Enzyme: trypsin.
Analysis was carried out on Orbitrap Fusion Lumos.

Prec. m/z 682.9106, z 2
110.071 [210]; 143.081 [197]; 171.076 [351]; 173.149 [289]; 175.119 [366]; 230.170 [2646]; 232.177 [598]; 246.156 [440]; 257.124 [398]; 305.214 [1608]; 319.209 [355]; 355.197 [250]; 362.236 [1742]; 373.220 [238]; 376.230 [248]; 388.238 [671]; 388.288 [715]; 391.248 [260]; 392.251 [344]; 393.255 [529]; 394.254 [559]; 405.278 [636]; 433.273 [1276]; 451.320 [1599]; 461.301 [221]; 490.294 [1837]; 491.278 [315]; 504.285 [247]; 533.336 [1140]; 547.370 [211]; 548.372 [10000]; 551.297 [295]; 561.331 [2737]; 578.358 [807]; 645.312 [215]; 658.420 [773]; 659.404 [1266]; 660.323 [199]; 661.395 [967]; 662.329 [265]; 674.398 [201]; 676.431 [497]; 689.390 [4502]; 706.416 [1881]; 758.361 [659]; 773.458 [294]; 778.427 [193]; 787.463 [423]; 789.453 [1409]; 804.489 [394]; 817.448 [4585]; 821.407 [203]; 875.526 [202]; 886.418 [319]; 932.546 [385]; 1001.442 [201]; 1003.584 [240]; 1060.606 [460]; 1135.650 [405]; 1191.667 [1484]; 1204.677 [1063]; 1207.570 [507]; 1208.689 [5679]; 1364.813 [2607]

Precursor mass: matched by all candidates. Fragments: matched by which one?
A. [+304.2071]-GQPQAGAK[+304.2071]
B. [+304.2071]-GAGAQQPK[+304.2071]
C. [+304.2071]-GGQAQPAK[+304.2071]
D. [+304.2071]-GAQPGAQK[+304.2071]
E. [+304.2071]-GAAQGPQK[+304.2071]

B.

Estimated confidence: 0.99
Fragment annotation: y1 = 451.320, y2 = 548.372, y3 = 676.431, y4 = 804.489, y5 = 875.526, y6 = 932.546, y7 = 1003.584, b1 = 362.236, b2 = 433.273, b3 = 490.294, b4 = 561.331, b5 = 689.390, b6 = 817.448, y3-18 = 658.420, y3-17 = 659.404, y4-17 = 787.463, a2 = 405.278, a4 = 533.336, a5 = 661.395, a6 = 789.453, parent-17^2+ = 674.398, parent = 1364.813, internal QQ = 257.124, tag ion = 305.214